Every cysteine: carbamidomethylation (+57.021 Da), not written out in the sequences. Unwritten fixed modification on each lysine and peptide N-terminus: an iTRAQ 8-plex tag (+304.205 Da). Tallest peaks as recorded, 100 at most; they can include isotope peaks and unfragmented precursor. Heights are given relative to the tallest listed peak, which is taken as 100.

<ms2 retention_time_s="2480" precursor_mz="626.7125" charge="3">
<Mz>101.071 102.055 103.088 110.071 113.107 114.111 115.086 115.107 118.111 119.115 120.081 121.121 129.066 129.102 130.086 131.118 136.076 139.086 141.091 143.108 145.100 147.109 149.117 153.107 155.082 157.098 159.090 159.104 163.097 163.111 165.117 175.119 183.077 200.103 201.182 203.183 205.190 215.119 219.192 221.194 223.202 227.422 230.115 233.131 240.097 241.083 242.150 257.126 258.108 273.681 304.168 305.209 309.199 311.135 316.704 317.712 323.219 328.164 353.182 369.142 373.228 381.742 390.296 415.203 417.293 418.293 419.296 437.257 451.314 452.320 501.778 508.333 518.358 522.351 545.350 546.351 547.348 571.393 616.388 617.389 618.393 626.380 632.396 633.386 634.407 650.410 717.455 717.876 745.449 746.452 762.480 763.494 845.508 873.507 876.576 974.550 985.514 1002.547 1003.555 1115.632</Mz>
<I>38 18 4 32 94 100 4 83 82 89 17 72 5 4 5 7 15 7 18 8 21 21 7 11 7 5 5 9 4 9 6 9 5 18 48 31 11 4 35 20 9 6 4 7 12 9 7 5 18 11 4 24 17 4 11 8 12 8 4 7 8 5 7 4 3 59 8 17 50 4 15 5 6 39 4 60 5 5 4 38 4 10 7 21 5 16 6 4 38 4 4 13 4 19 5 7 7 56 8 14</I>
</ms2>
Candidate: LQAQQELLQAK (99%)
Chemical formula: C69[13C]14H144N22[15N]2O24; Matched intensity: 62%; Cleavages seen: 10 of 10; Order not fixed by the main ion series: none
Interpreted peaks:
mz,ion
101.071,Imm-Q
102.055,Imm-E
113.107,tag reporter
114.111,tag reporter
115.107,tag reporter
118.111,tag reporter
119.115,tag reporter
121.121,tag reporter
305.209,whole tag
390.296,a1
418.293,b1
419.296,b1 M+1
451.314,y1
452.320,y1 M+1
518.358,a2
522.351,y2
546.351,b2
617.389,b3
618.393,b3 M+1
632.396,y3-H2O
633.386,y3-NH3
650.410,y3
717.455,a4
745.449,b4
746.452,b4 M+1
763.494,y4
845.508,a5
873.507,b5
876.576,y5
974.550,a6
985.514,b6-NH3
1002.547,b6
1003.555,b6 M+1
1115.632,b7

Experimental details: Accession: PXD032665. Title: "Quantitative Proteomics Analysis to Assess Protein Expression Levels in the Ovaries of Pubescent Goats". Organism(s): Capra hircus. Digest: trypsin. The experiment used Q Exactive HF as its mass spectrometer.